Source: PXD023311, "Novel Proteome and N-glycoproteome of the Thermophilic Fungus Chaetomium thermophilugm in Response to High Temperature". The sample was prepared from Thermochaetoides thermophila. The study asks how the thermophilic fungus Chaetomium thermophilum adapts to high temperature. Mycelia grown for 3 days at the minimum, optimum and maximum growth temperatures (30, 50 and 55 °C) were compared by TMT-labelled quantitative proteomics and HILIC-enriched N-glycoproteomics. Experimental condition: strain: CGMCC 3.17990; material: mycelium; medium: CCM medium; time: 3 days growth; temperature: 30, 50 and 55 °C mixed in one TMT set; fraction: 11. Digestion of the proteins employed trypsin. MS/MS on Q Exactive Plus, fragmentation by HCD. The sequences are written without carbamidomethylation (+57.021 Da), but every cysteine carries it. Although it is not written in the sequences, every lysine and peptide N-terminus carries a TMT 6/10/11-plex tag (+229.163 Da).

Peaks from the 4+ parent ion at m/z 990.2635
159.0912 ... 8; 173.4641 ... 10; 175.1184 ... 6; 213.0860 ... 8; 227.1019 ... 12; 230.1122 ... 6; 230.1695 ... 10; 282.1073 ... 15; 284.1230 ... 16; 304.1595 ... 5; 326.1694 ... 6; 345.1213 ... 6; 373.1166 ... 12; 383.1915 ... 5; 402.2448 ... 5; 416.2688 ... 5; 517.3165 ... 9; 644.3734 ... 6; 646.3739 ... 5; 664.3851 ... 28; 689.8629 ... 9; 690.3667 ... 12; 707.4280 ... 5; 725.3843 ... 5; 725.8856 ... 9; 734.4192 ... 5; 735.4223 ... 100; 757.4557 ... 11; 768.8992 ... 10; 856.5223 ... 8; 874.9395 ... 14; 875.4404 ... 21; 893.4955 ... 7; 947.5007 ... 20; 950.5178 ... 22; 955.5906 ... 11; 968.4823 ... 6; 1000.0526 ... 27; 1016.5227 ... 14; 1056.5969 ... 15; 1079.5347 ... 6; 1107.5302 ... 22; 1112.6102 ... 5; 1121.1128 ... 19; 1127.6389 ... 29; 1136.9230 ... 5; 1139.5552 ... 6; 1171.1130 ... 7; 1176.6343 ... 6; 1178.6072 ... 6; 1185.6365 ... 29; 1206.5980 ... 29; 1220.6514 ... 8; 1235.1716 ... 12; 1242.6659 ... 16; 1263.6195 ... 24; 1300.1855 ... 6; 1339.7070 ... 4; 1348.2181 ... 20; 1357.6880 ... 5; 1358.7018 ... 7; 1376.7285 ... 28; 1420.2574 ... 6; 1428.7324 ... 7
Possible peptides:
- SVTFAPDCVGPEVEEIVNKADN(deam)GDVVLLENLR [0.99]
Mods: deamidation on N22; Elemental formula: C167[13C]8H283N41[15N]2O58S; Protein match: Phosphoglycerate kinase (CTHT_0037370, G0S7X8); Location: 92-123
Labelled peaks:
159.0912 ... 8 ?; 173.4641 ... 10 ?; 175.1184 ... 6 y1; 213.0860 ... 8 int. PD; 227.1019 ... 12 int. PE; 230.1122 ... 6 ?; 230.1695 ... 10 tag ion; 282.1073 ... 15 ?; 284.1230 ... 16 int. APD; 304.1595 ... 5 ?; 326.1694 ... 6 int. PEV; 345.1213 ... 6 ?; 373.1166 ... 12 int. PDC; 383.1915 ... 5 int. VGPE; 402.2448 ... 5 y3; 416.2688 ... 5 b2; 517.3165 ... 9 b3; 644.3734 ... 6 y5; 646.3739 ... 5 b4-H2O; 664.3851 ... 28 b4; 689.8629 ... 9 ?; 690.3667 ... 12 ?; 707.4280 ... 5 a5; 725.3843 ... 5 ?; 725.8856 ... 9 ?; 734.4192 ... 5 ?; 735.4223 ... 100 b5; 757.4557 ... 11 y6; 768.8992 ... 10 ?; 856.5223 ... 8 y7; 874.9395 ... 14 ?; 875.4404 ... 21 ?; 893.4955 ... 7 y14++; 947.5007 ... 20 b7; 950.5178 ... 22 y15++; 955.5906 ... 11 y8; 968.4823 ... 6 ?; 1000.0526 ... 27 y16++; 1016.5227 ... 14 ?; 1056.5969 ... 15 y17++; 1079.5347 ... 6 a8; 1107.5302 ... 22 b8; 1112.6102 ... 5 y18-NH3++; 1121.1128 ... 19 y18++; 1127.6389 ... 29 y10; 1136.9230 ... 5 ?; 1139.5552 ... 6 ?; 1171.1130 ... 7 ?; 1176.6343 ... 6 y19-H2O++; 1178.6072 ... 6 a9; 1185.6365 ... 29 y19++; 1206.5980 ... 29 b9; 1220.6514 ... 8 ?; 1235.1716 ... 12 y20++; 1242.6659 ... 16 y11; 1263.6195 ... 24 b10; 1300.1855 ... 6 ?; 1339.7070 ... 4 ?; 1348.2181 ... 20 y22++; 1357.6880 ... 5 y12; 1358.7018 ... 7 b21++; 1376.7285 ... 28 y23++; 1420.2574 ... 6 ?; 1428.7324 ... 7 y13